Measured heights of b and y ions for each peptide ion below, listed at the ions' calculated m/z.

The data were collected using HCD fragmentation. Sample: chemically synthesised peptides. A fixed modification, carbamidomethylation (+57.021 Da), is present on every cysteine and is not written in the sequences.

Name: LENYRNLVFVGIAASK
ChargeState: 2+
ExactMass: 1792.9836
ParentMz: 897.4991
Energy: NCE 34
mass_to_charge: [147.113, 234.145, 305.182, 376.219, 546.325, 575.306, 653.351, 776.436, 790.384, 792.461, 903.468, 1002.537, 1149.605, 1305.695, 1418.779, 1489.816]
intensity: [88, 94, 33, 50, 33, 23, 55, 17, 21, 18, 36, 61, 35, 100, 17, 29]
assignment: ["y1+", "y2+", "y3+", "y4+", "y6+", "b9++", "b11++", "y14++", "b6+", "y8+", "b7+", "b8+", "b9+", "b11+", "b12+", "b13+"]

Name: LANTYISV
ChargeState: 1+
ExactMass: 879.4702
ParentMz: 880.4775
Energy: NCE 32
mass_to_charge: [118.086, 185.128, 205.118, 299.171, 318.202, 400.219, 481.266, 563.282, 676.366, 763.398]
intensity: [5, 29, 19, 67, 9, 100, 5, 91, 17, 4]
assignment: ["y1+", "b2+", "y2+", "b3+", "y3+", "b4+", "y4+", "b5+", "b6+", "b7+"]

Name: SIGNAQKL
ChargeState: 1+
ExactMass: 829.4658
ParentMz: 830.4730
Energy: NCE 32
mass_to_charge: [201.123, 258.145, 260.197, 372.188, 388.255, 443.225, 459.293, 571.283, 573.336, 630.357, 699.378]
intensity: [36, 9, 67, 30, 38, 100, 43, 37, 12, 66, 17]
assignment: ["b2+", "b3+", "y2+", "b4+", "y3+", "b5+", "y4+", "b6+", "y5+", "y6+", "b7+"]

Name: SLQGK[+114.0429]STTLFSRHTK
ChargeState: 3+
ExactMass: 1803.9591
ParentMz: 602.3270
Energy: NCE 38
mass_to_charge: [147.113, 201.123, 248.160, 385.219, 388.214, 541.320, 545.804, 589.314, 628.341, 710.389, 710.881, 738.900, 775.421, 888.505, 989.553, 1090.600, 1177.621]
intensity: [53, 56, 21, 27, 15, 13, 15, 39, 71, 24, 15, 36, 100, 50, 42, 36, 63]
assignment: ["y1+", "b2+", "y2+", "y3+", "y6++", "y4+", "y9++", "b10++", "b5+", "y11++", "b12++", "y12++", "y6+", "y7+", "y8+", "y9+", "b10+"]

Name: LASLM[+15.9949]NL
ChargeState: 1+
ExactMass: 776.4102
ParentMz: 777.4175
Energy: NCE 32
mass_to_charge: [185.128, 246.145, 272.160, 385.245, 393.180, 506.264, 532.280, 593.296, 646.323, 664.333]
intensity: [25, 12, 62, 25, 100, 16, 19, 11, 10, 5]
assignment: ["b2+", "y2+", "b3+", "b4+", "y3+", "y4+", "b5+", "y5+", "b6+", "y6+"]

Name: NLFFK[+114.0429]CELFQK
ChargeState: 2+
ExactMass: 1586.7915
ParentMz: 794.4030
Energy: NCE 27
mass_to_charge: [147.113, 228.134, 275.171, 375.203, 422.240, 522.271, 533.771, 535.324, 607.305, 664.366, 680.840, 737.382, 824.397, 1066.535, 1166.566, 1213.603, 1313.635, 1360.672, 1441.693]
intensity: [27, 60, 20, 62, 40, 10, 11, 15, 23, 11, 100, 36, 53, 51, 14, 90, 12, 60, 12]
assignment: ["y1+", "b2+", "y2+", "b3+", "y3+", "b4+", "y7++", "y4+", "y8++", "y5+", "y9++", "y10++", "y6+", "y7+", "b8+", "y8+", "b9+", "y9+", "b10+"]

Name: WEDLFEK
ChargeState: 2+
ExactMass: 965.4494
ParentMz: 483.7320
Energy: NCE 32
mass_to_charge: [147.113, 276.155, 316.129, 423.224, 536.308, 651.335, 780.377]
intensity: [47, 42, 13, 67, 58, 100, 89]
assignment: ["y1+", "y2+", "b2+", "y3+", "y4+", "y5+", "y6+"]

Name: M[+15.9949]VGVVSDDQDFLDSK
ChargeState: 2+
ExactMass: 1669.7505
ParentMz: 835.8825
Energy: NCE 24
mass_to_charge: [147.113, 234.145, 247.111, 304.133, 349.172, 403.201, 462.256, 502.269, 589.301, 609.324, 634.786, 704.328, 712.831, 724.351, 762.365, 819.355, 852.410, 947.414, 967.437, 1062.441, 1082.464, 1169.496, 1209.509, 1268.564, 1322.593, 1367.633, 1424.654, 1437.620, 1523.722]
intensity: [2, 15, 44, 30, 16, 73, 11, 35, 4, 10, 2, 4, 4, 5, 1, 2, 6, 2, 11, 2, 18, 100, 4, 96, 2, 12, 51, 5, 2]
assignment: ["y1+", "y2+", "b2+", "b3+", "y3+", "b4+", "y4+", "b5+", "b6+", "y5+", "y11++", "b7+", "y13++", "y6+", "y14++", "b8+", "y7+", "b9+", "y8+", "b10+", "y9+", "y10+", "b11+", "y11+", "b12+", "y12+", "y13+", "b13+", "y14+"]

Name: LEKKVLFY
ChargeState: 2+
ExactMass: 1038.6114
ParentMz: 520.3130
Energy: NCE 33
mass_to_charge: [182.081, 243.134, 329.150, 371.229, 399.250, 429.776, 442.234, 463.771, 499.324, 541.302, 598.392, 669.397, 711.476, 797.492, 858.545, 926.535]
intensity: [100, 46, 71, 7, 11, 19, 4, 12, 12, 2, 39, 18, 30, 48, 16, 16]
assignment: ["y1+", "b2+", "y2+", "b3+", "y6++", "b7++", "y3+", "y7++", "b4+", "y4+", "b5+", "y5+", "b6+", "y6+", "b7+", "y7+"]

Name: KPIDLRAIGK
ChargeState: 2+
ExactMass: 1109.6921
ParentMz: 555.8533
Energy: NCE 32
mass_to_charge: [147.113, 204.134, 226.155, 317.218, 329.224, 339.239, 388.255, 443.279, 454.266, 482.801, 491.806, 544.357, 657.441, 772.468, 885.552, 907.572, 964.594, 982.604]
intensity: [8, 10, 10, 2, 1, 5, 2, 3, 7, 9, 100, 3, 32, 26, 25, 4, 5, 83]
assignment: ["y1+", "y2+", "b2+", "y3+", "y6++", "b3+", "y4+", "y8++", "b4+", "b9++", "y9++", "y5+", "y6+", "y7+", "y8+", "b8+", "b9+", "y9+"]

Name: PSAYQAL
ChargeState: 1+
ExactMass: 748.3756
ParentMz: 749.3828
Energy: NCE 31
mass_to_charge: [132.102, 185.092, 256.129, 331.198, 419.193, 547.251, 618.288]
intensity: [12, 27, 100, 19, 58, 53, 36]
assignment: ["y1+", "b2+", "b3+", "y3+", "b4+", "b5+", "b6+"]